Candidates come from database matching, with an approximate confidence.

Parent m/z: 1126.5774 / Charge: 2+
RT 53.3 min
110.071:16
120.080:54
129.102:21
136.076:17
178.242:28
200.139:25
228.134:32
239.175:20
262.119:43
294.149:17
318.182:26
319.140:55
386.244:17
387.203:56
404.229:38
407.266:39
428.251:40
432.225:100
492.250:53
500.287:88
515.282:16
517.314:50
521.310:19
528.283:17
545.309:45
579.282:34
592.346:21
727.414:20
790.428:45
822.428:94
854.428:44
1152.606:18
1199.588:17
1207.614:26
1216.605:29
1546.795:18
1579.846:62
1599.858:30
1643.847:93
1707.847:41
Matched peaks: 294.149 is y2 +M[Oxidation]K, 492.250 is y4 +PT, 579.282 is y5 +S, 1707.847 is y15, 854.428 is y15^2, 318.182 is b3 +LGF, 432.225 is b4 +N, 545.309 is b5 +I, 129.102 is y1-H2O, 428.251 is y4-CH4SO, 515.282 is y5-CH4SO, 1546.795 is y14-CH4SO, 1643.847 is y15-CH4SO, 822.428 is y15-CH4SO^2, 528.283 is b5-NH3, 404.229 is a4, 517.314 is a5, 319.140 is int. GFN, 407.266 is int. PPLV, 521.310 is int. PPLVN, 592.346 is int. PPLVNA, 120.080 is Imm-F, 136.076 is Imm-Y
Top candidate: LGFNIPPLVNAYM[Oxidation]NLSPTM[Oxidation]K
Est. probability: 90%
Mods: oxidation on M13 and oxidation on M19; Theoretical neutral mass: 2251.1381 Da; Mass error: +1.0 ppm; Bond coverage: 6 of 19

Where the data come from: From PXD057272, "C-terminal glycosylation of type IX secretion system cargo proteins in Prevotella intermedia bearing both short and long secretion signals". Origin (species): Prevotella intermedia ATCC 25611 = DSM 20706. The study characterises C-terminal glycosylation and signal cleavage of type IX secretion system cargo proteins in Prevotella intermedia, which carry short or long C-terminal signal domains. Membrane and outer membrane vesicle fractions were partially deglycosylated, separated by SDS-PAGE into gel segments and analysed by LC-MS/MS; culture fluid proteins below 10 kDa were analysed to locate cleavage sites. Conditions of this sample: strain: ATCC 25611; medium: brain-heart infusion and tryptic soy broth with hemin, vitamin K and cysteine; time: 24 h growth. Proteins were digested with trypsin. Spectrometer: Orbitrap Fusion Lumos.